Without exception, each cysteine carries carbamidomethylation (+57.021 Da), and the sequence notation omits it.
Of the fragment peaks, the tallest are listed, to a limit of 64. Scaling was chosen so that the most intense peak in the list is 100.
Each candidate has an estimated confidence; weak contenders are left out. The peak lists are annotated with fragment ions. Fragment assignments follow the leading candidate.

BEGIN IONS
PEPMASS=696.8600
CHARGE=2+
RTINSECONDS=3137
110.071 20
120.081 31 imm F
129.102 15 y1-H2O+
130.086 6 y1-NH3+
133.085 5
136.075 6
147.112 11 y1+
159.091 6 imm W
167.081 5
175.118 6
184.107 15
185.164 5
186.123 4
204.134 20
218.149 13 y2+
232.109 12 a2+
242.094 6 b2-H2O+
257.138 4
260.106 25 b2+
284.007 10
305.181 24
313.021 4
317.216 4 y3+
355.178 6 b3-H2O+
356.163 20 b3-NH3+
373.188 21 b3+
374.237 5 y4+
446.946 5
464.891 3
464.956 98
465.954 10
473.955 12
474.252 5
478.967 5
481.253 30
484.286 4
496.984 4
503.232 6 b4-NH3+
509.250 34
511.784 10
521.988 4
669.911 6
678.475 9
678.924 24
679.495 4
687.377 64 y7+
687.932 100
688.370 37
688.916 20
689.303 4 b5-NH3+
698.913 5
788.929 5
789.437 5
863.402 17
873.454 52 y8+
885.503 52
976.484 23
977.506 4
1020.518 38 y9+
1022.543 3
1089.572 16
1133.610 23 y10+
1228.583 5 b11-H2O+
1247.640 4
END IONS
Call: QMLFWGQQGVAK
Confidence: 99%
Theoretical neutral mass: 1391.7020 Da
Precursor error: +2.5 ppm
Share of listed intensity explained: 35%
Bond coverage: 8 of 11
Protein match: Protein sel-1 homolog 3 (SEL1L3, Q68CR1)
Stretches of unproven order: Q1-M2, G6-Q8

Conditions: Sample organism: Homo sapiens. Fragmentation | HCD.